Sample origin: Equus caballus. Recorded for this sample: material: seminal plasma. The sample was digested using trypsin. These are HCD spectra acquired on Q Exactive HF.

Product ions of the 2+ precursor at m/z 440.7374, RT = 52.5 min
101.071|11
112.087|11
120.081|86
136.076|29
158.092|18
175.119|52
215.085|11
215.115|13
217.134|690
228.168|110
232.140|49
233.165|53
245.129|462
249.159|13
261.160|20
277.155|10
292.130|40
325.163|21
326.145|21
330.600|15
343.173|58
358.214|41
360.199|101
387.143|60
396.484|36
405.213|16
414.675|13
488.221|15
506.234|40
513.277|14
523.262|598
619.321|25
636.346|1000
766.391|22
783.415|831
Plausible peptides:
* PFIYQGR (0.99)
Chemical formula: C42H61N11O10
Calculated monoisotopic mass: 879.4603 Da
Mass error: -0.0 ppm
Explained intensity: 93%
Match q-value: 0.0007
From protein: Fibronectin type-II domain-containing protein (LOC100070087, A0A3Q2HNU3)
Residues: 47-53
Taxon: Equus caballus
Precursor neutral mass: 879.460 Da
Peaks accounted for: 175.119 is y(1); 232.140 is y(2); 360.199 is y(3); 523.262 is y(4); 636.346 is y(5); 783.415 is y(6); 245.129 is b(2); 358.214 is b(3); 158.092 is y(1)-NH3; 215.115 is y(2)-NH3; 343.173 is y(3)-NH3; 506.234 is y(4)-NH3; 619.321 is y(5)-NH3; 766.391 is y(6)-NH3; 217.134 is a(2); 233.165 is FI-CO internal; 249.159 is IY-CO internal; 261.160 is FI internal; 277.155 is IY internal; 292.130 is YQ internal; 405.213 is IYQ internal; 101.071 is imm Q; 112.087 is imm R-NH3; 120.081 is imm F; 136.076 is imm Y